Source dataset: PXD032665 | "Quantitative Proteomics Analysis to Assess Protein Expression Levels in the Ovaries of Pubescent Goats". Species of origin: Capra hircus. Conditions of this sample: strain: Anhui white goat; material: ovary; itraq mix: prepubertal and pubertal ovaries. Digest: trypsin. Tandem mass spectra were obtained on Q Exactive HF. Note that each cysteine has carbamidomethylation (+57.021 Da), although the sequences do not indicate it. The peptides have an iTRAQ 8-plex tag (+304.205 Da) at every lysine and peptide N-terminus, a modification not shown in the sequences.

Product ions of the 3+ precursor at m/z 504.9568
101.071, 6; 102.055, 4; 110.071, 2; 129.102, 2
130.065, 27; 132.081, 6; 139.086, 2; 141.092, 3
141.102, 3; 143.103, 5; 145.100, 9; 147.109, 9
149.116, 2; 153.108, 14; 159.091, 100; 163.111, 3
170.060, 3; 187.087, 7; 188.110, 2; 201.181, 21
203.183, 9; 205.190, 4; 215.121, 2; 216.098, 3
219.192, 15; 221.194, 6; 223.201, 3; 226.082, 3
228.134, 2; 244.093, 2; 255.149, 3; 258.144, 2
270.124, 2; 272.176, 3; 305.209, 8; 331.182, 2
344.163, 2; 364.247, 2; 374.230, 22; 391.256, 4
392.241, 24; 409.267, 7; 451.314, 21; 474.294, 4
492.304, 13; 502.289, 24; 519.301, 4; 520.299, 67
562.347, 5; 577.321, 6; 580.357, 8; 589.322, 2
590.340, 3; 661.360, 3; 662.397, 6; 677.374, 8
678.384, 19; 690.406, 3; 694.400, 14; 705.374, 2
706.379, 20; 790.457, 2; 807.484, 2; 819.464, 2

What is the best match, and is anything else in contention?
- SQWLNEK (confidence 99%)

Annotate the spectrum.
{"451.314": "y1", "580.357": "y2", "694.400": "y3", "807.484": "y4", "392.241": "b1", "520.299": "b2", "706.379": "b3", "819.464": "b4", "562.347": "y2-H2O", "677.374": "y3-NH3", "790.457": "y4-NH3", "502.289": "b2-H2O", "364.247": "a1", "492.304": "a2", "678.384": "a3", "216.098": "int NE-CO", "226.082": "int NE-H2O", "228.134": "int LN", "244.093": "int NE", "101.071": "Q immonium", "102.055": "E immonium", "159.091": "W immonium", "305.209": "cleaved tag"}

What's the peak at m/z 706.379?
m/z 706.379 represents b3, namely the first 3 residues (SQW), charge 1+.

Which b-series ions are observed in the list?
b1, b2, b3 and b4.